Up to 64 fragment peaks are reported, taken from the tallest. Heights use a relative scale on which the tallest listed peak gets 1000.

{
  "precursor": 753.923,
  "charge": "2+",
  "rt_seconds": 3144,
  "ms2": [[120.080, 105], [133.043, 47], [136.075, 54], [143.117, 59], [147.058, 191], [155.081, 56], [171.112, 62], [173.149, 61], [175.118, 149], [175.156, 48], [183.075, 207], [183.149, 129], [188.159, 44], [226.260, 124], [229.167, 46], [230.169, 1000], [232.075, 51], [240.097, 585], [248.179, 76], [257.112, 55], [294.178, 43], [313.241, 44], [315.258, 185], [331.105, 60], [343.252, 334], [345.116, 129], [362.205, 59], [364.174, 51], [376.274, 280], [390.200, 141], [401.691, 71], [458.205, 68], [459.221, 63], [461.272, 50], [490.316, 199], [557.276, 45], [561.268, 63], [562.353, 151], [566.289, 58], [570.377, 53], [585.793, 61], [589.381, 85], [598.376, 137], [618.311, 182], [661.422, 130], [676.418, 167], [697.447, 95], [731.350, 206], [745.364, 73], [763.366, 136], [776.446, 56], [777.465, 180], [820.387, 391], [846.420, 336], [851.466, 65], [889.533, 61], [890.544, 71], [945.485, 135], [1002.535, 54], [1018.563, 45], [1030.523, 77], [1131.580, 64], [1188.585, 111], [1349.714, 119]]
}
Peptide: (tmt)-C(cam)VELDVWK(tmt) (very strong)
PTMs: a TMT 6/10/11-plex tag on the N-terminus, carbamidomethylation on C1 and a TMT 6/10/11-plex tag on K8; Elemental formula: C63[13C]8H113N13[15N]2O18S; Monoisotopic mass: 1505.8318 Da; Intensity explained: 33%; Stretches of unproven order: none
Fragment matches: imm. C(cam) (133.043), cleaved tag (230.169), a1 (362.205), y1 (376.274), b1 (390.200), a2 (461.272), y2 (562.353), b3 (618.311), y3 (661.422), y4 (776.446), b5 (846.420), y5 (889.533), b6 (945.485), y6 (1018.563), b7 (1131.580)

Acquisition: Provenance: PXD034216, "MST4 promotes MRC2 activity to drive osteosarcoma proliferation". Species sampled: Homo sapiens. The digestion used trypsin. The instrument was Orbitrap Fusion, and the fragmentation method was HCD.